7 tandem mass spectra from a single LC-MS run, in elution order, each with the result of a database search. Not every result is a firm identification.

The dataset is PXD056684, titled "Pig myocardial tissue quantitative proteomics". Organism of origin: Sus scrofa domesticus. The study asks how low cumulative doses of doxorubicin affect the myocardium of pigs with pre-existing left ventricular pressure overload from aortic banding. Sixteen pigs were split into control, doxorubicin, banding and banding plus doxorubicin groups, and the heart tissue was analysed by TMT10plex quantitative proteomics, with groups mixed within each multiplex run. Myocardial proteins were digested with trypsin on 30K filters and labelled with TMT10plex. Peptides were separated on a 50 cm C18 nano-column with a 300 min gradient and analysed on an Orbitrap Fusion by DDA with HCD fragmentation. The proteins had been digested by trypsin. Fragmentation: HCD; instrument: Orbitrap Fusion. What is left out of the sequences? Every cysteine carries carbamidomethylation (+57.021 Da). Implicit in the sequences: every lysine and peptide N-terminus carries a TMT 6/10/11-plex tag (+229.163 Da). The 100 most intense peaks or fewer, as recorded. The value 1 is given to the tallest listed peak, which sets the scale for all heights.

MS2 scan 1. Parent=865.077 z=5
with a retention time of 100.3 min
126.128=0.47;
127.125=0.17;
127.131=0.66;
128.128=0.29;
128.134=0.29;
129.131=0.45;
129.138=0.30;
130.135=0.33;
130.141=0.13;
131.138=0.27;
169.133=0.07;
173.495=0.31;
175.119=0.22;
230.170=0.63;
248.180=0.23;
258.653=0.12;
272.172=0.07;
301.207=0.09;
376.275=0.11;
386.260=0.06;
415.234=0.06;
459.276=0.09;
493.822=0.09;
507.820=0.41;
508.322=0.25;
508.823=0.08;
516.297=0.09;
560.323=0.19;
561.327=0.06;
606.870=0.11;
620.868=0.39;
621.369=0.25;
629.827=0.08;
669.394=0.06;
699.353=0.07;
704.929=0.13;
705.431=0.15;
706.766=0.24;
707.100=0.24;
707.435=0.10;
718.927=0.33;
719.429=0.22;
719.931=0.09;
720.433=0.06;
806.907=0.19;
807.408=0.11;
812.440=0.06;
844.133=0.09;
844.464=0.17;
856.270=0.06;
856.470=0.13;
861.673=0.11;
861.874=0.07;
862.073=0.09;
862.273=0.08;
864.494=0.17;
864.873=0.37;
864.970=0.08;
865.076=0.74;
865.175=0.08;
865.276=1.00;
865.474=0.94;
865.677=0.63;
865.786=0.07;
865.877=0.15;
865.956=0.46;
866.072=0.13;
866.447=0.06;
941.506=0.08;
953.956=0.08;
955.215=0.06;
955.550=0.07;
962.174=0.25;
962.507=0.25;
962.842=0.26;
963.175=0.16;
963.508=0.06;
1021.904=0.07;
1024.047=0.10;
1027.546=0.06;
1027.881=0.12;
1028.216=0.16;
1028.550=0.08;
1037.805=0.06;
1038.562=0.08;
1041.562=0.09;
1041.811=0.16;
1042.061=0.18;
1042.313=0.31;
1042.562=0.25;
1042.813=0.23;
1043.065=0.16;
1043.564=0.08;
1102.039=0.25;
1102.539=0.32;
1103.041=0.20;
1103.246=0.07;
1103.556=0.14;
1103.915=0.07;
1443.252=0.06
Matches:
  ASATPKPEPVPVQKPTVTSVCAETAQELAEGQRR selected as M+1, 0.98
Annotation:
- 175.119: y1
- 516.297: y4
- 258.653: y4^2
- 415.234: y7^2
- 629.827: y11^2
- 1102.039: y20^2
- 962.174: y24^3
- 1027.546: y26^3
- 301.207: b1
- 459.276: b3
- 560.323: b4
- 507.820: b6^2
- 620.868: b8^2
- 669.394: b9^2
- 718.927: b10^2
- 706.766: b14^3
- 699.353: y6-NH3
- 812.440: y7-NH3
- 864.873: prec^5
- 230.170: whole tag
- 126.128: reporter
- 127.125: reporter
- 127.131: reporter
- 128.128: reporter
- 128.134: reporter
- 129.131: reporter
- 129.138: reporter
- 130.135: reporter
- 130.141: reporter
- 131.138: reporter
- 508.322: b6^2+i
- 508.823: b6^2+2i
- 561.327: b4+i
- 621.369: b8^2+i
- 707.100: b14^3+i
- 707.435: b14^3+2i
- 719.429: b10^2+i
- 719.931: b10^2+2i
- 720.433: b10^2+3i
- 865.076: prec^5+i
- 865.276: prec^5+2i
- 865.474: prec^5+3i
- 962.507: y24^3+i
- 962.842: y24^3+2i
- 963.175: y24^3+3i
- 1027.881: y26^3+i
- 1028.216: y26^3+2i
- 1028.550: y26^3+3i
- 1102.539: y20^2+i
- 1103.041: y20^2+2i

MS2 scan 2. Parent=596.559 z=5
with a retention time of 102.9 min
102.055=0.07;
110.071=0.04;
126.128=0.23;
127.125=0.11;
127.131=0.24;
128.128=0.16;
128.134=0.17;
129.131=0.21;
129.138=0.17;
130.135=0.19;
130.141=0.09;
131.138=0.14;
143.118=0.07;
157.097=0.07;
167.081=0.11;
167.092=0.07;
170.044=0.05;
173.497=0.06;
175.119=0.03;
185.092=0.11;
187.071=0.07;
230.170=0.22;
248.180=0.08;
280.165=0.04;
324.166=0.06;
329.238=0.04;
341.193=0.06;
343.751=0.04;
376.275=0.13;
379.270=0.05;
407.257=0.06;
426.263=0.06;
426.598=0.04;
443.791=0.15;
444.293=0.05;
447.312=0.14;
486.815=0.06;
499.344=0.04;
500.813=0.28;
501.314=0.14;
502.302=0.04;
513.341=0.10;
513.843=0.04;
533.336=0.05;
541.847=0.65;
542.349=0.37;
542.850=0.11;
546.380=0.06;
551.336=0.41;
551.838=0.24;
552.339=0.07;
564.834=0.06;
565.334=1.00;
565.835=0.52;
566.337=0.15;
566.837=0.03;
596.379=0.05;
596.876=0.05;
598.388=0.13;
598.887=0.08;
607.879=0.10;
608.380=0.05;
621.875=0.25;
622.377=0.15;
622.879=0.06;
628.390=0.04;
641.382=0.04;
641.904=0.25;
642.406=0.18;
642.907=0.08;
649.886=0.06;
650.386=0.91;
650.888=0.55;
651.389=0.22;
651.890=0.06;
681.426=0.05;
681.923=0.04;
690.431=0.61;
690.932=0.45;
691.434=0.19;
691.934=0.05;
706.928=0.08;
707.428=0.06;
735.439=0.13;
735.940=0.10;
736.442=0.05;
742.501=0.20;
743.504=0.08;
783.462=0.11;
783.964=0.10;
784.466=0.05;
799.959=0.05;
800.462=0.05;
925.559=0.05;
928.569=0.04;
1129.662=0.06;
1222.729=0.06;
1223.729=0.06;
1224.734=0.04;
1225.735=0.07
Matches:
  VKAENEIGIGEPSLPSRPVVAK selected as M+1, 0.99
Annotation:
- 376.275: y1
- 447.312: y2
- 546.380: y3
- 742.501: y5
- 541.847: y8^2
- 598.388: y9^2
- 641.904: y10^2
- 690.431: y11^2
- 783.462: y13^2
- 329.238: b1
- 343.751: b2^2
- 379.270: b3^2
- 443.791: b4^2
- 500.813: b5^2
- 1129.662: b6
- 565.334: b6^2
- 621.875: b7^2
- 650.386: b8^2
- 706.928: b9^2
- 735.439: b10^2
- 799.959: b11^2
- 533.336: y8-NH3^2
- 681.426: y11-H2O^2
- 641.382: b8-H2O^2
- 157.097: internal PS-CO
- 167.081: internal PS-H2O
- 185.092: internal PS
- 187.071: internal GE
- 341.193: internal PSR
- 102.055: imm E
- 230.170: whole tag
- 126.128: reporter
- 127.125: reporter
- 127.131: reporter
- 128.128: reporter
- 128.134: reporter
- 129.131: reporter
- 129.138: reporter
- 130.135: reporter
- 130.141: reporter
- 131.138: reporter
- 444.293: b4^2+i
- 501.314: b5^2+i
- 542.349: y8^2+i
- 542.850: y8^2+2i
- 565.835: b6^2+i
- 566.337: b6^2+2i
- 566.837: b6^2+3i
- 598.887: y9^2+i
- 622.377: b7^2+i
- 622.879: b7^2+2i
- 642.406: y10^2+i
- 642.907: y10^2+2i
- 650.888: b8^2+i
- 651.389: b8^2+2i
- 651.890: b8^2+3i
- 681.923: y11-H2O^2+i
- 690.932: y11^2+i
- 691.434: y11^2+2i
- 691.934: y11^2+3i
- 707.428: b9^2+i
- 735.940: b10^2+i
- 736.442: b10^2+2i
- 743.504: y5+i
- 783.964: y13^2+i
- 784.466: y13^2+2i
- 800.462: b11^2+i

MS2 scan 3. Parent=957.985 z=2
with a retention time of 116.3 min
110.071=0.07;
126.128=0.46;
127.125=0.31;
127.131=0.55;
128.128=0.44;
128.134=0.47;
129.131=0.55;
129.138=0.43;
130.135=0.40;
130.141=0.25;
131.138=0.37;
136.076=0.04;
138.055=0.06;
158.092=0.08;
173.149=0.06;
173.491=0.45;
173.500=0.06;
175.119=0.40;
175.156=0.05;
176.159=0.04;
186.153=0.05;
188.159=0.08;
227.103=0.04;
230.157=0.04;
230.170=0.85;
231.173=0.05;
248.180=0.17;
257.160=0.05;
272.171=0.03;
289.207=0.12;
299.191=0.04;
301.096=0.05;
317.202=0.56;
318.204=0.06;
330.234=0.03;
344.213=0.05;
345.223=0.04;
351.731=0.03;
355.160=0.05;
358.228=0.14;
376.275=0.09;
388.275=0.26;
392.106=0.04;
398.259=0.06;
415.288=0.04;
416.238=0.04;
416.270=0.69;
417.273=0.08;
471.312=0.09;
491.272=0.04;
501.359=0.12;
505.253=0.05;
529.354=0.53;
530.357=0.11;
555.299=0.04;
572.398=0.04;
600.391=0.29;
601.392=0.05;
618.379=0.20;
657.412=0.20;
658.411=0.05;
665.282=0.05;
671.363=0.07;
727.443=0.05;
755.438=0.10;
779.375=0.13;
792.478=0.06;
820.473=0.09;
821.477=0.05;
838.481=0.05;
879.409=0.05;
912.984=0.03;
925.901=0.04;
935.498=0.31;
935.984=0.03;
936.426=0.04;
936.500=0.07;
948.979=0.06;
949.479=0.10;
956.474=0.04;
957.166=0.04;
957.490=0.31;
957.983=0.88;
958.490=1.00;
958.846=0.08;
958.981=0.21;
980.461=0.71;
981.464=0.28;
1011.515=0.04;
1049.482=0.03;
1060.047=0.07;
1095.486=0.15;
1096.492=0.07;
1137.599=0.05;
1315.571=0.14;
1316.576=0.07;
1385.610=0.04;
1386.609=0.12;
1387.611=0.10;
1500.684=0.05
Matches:
  SVIAGYN[+0.9840]TTLCCAVR, 0.99
Annotation:
- 175.119: y1
- 345.223: y3
- 505.253: y4
- 665.282: y5
- 879.409: y7
- 980.461: y8
- 1095.486: y9
- 1315.571: y11
- 1386.609: y12
- 317.202: b1
- 416.270: b2
- 529.354: b3
- 600.391: b4
- 657.412: b5
- 820.473: b6
- 935.498: b7
- 1137.599: b9
- 158.092: y1-NH3
- 257.160: y2-NH3
- 398.259: b2-H2O
- 289.207: a1
- 388.275: a2
- 501.359: a3
- 572.398: a4
- 792.478: a6
- 948.979: prec-H2O^2
- 957.983: prec^2
- 392.106: internal CCA
- 136.076: imm Y
- 230.170: whole tag
- 126.128: reporter
- 127.125: reporter
- 127.131: reporter
- 128.128: reporter
- 128.134: reporter
- 129.131: reporter
- 129.138: reporter
- 130.135: reporter
- 130.141: reporter
- 131.138: reporter
- 231.173: whole tag+i
- 318.204: b1+i
- 417.273: b2+i
- 530.357: b3+i
- 601.392: b4+i
- 658.411: b5+i
- 821.477: b6+i
- 936.500: b7+i
- 949.479: prec-H2O^2+i
- 958.490: prec^2+i
- 981.464: y8+i
- 1096.492: y9+i
- 1316.576: y11+i
- 1387.611: y12+i

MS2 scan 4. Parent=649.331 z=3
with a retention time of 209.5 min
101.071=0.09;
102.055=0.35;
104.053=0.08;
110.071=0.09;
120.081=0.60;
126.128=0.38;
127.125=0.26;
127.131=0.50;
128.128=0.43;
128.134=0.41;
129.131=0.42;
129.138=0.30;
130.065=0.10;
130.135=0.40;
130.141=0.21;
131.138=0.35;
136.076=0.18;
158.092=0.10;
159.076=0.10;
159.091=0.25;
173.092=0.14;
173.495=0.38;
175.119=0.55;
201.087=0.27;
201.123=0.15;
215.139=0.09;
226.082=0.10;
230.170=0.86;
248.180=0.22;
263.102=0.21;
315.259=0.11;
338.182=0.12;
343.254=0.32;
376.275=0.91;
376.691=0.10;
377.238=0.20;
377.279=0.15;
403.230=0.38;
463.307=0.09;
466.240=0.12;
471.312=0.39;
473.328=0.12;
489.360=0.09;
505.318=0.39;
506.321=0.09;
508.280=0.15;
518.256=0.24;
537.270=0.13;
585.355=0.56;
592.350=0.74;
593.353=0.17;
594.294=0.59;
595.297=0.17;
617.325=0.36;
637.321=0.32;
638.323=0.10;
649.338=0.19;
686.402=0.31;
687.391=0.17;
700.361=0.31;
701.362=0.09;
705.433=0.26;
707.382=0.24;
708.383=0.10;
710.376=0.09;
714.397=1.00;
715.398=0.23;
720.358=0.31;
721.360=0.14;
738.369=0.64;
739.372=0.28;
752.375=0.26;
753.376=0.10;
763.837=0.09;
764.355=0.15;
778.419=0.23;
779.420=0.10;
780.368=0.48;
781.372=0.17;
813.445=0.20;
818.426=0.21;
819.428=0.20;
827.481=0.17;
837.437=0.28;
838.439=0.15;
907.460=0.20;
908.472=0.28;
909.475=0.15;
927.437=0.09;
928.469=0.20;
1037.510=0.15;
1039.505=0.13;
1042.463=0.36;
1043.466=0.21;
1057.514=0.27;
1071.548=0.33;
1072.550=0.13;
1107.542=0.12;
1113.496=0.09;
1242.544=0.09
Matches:
  FMETVAEEALQQYR selected as M+2, 0.99
Annotation:
- 175.119: y1
- 338.182: y2
- 466.240: y3
- 594.294: y4
- 707.382: y5
- 778.419: y6
- 907.460: y7
- 1107.542: y9
- 377.238: b1
- 508.280: b2
- 637.321: b3
- 738.369: b4
- 837.437: b5
- 908.472: b6
- 1037.510: b7
- 158.092: y1-NH3
- 720.358: b4-H2O
- 710.376: a4
- 101.071: imm Q
- 102.055: imm E
- 104.053: imm M
- 120.081: imm F
- 136.076: imm Y
- 230.170: whole tag
- 126.128: reporter
- 127.125: reporter
- 127.131: reporter
- 128.128: reporter
- 128.134: reporter
- 129.131: reporter
- 129.138: reporter
- 130.135: reporter
- 130.141: reporter
- 131.138: reporter
- 595.297: y4+i
- 638.323: b3+i
- 708.383: y5+i
- 721.360: b4-H2O+i
- 739.372: b4+i
- 779.420: y6+i
- 838.439: b5+i
- 909.475: b6+i

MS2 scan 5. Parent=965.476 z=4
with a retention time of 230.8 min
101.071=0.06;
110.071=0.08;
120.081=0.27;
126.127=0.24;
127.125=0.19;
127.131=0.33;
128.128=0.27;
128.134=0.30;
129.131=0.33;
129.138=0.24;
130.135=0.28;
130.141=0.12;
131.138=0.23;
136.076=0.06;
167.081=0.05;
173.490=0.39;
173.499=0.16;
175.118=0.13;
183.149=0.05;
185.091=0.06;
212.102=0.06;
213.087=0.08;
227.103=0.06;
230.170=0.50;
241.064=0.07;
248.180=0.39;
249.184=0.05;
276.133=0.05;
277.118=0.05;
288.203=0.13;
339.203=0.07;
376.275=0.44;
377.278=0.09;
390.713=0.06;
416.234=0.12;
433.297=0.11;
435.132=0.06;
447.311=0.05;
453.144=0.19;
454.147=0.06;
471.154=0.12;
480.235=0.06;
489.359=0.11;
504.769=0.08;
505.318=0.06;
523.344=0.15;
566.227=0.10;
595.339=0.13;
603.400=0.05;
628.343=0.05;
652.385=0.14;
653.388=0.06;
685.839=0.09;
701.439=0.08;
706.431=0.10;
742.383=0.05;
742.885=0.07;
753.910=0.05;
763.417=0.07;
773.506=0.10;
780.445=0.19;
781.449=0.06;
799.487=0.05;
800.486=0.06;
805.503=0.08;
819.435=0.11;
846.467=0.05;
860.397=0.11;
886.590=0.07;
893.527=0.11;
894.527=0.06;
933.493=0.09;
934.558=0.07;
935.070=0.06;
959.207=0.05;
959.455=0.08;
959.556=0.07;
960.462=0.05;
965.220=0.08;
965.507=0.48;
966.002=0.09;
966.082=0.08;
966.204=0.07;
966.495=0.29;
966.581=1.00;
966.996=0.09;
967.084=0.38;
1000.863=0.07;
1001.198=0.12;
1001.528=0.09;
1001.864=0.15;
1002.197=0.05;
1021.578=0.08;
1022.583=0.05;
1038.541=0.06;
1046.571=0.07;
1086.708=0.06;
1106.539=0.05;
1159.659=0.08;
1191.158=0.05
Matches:
  DHLPPPEEEPLVLMCGPPPM[+15.9949]IQYACLPNLER selected as M+1, 0.20
  DHLPPPEEEPLVLM[+15.9949]CGPPPMIQYACLPNLER selected as M+1, 0.15
  DHLPPPEEEPLVLM[+15.9949]CGPPPMIQ[+0.9840]YACLPNLER, 0.10
Annotation, taking the likeliest candidate:
- 175.118: y1
- 628.343: y5
- 595.339: b3
- 685.839: b10^2
- 742.383: b11^2
- 965.220: prec^4
- 101.071: imm Q
- 110.071: imm H
- 136.076: imm Y
- 230.170: whole tag
- 126.127: reporter
- 127.125: reporter
- 127.131: reporter
- 128.128: reporter
- 128.134: reporter
- 129.131: reporter
- 129.138: reporter
- 130.135: reporter
- 130.141: reporter
- 131.138: reporter
- 742.885: b11^2+i

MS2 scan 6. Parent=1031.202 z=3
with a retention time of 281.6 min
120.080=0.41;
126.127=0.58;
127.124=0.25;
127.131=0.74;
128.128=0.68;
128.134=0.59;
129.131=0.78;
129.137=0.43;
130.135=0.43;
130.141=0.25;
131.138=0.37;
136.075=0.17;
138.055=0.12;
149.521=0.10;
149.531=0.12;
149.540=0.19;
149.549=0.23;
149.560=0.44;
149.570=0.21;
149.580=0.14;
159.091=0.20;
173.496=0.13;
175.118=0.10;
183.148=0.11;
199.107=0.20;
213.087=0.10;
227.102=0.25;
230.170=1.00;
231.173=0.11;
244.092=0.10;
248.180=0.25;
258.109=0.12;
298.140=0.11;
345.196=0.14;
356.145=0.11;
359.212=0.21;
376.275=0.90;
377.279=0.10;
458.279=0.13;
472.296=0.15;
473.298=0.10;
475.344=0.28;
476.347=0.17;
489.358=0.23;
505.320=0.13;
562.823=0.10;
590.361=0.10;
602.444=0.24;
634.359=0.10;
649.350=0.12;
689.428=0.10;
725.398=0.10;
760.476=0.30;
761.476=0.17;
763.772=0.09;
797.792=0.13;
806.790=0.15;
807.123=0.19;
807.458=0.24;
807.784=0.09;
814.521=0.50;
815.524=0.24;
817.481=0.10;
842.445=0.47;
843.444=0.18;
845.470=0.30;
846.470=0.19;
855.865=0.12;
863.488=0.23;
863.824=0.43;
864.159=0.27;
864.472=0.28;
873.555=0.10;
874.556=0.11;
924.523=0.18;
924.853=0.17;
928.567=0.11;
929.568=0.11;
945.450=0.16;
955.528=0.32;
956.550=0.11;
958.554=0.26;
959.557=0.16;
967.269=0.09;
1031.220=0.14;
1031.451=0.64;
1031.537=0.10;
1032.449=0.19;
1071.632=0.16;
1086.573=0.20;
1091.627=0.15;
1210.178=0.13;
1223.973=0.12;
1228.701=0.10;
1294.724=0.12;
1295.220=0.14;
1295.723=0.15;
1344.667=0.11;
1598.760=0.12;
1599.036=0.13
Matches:
  DLPTADLMQEWGDAVQYNPDIIK selected as M+1, 0.98
Annotation:
- 376.275: y1
- 489.358: y2
- 602.444: y3
- 814.521: y5
- 928.567: y6
- 1091.627: y7
- 345.196: b1
- 458.279: b2
- 842.445: b6
- 955.528: b7
- 1086.573: b8
- 244.092: internal GDA
- 136.075: imm Y
- 159.091: imm W
- 230.170: whole tag
- 126.127: reporter
- 127.124: reporter
- 127.131: reporter
- 128.128: reporter
- 128.134: reporter
- 129.131: reporter
- 129.137: reporter
- 130.135: reporter
- 130.141: reporter
- 131.138: reporter
- 231.173: whole tag+i
- 377.279: y1+i
- 815.524: y5+i
- 843.444: b6+i
- 929.568: y6+i

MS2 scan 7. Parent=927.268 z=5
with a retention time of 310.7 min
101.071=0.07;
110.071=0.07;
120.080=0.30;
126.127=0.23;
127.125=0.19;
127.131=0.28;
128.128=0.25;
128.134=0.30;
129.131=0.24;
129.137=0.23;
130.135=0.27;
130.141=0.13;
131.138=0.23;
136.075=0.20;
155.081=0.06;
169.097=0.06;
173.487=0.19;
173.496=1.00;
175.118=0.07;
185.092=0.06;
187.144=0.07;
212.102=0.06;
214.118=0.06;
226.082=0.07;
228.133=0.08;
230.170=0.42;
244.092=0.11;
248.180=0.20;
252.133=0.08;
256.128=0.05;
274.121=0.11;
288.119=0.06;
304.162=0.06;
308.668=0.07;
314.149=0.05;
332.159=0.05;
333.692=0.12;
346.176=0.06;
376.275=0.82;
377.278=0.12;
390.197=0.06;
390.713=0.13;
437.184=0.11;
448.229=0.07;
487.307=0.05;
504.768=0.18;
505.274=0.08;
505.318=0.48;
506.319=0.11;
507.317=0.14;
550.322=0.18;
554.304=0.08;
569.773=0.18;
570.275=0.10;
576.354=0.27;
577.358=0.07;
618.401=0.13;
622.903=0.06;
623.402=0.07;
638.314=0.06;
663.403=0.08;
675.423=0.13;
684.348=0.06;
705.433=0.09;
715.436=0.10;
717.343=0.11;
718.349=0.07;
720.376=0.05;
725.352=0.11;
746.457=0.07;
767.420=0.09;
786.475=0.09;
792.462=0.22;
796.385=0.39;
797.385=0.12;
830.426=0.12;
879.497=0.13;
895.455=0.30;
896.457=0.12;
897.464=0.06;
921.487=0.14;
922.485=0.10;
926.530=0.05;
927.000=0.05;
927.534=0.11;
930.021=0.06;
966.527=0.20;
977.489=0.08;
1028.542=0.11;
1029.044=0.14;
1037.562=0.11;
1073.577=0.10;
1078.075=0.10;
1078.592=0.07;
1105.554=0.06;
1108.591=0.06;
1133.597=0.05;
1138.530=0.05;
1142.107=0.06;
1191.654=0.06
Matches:
  FTCSAVNEAGTVSTSCYLAVQVSEEFEKETTAVAEK selected as M+2, 0.80
  FTCSAVNEAGTVSTSCYLAVQ[+0.9840]VSEEFEKETTAVAEK selected as M+1, 0.05
Annotation, taking the likeliest candidate:
- 376.275: y1
- 505.318: y2
- 576.354: y3
- 675.423: y4
- 746.457: y5
- 1028.542: y14^2
- 1078.075: y15^2
- 1142.107: y16^2
- 1191.654: y17^2
- 638.314: b3
- 725.352: b4
- 796.385: b5
- 895.455: b6
- 1138.530: b8
- 487.307: y2-H2O
- 1133.597: y16-NH3^2
- 437.184: internal CYL
- 101.071: imm Q
- 120.080: imm F
- 136.075: imm Y
- 230.170: whole tag
- 126.127: reporter
- 127.125: reporter
- 127.131: reporter
- 128.128: reporter
- 128.134: reporter
- 129.131: reporter
- 129.137: reporter
- 130.135: reporter
- 130.141: reporter
- 131.138: reporter
- 377.278: y1+i
- 506.319: y2+i
- 577.358: y3+i
- 797.385: b5+i
- 896.457: b6+i
- 897.464: b6+2i
- 1029.044: y14^2+i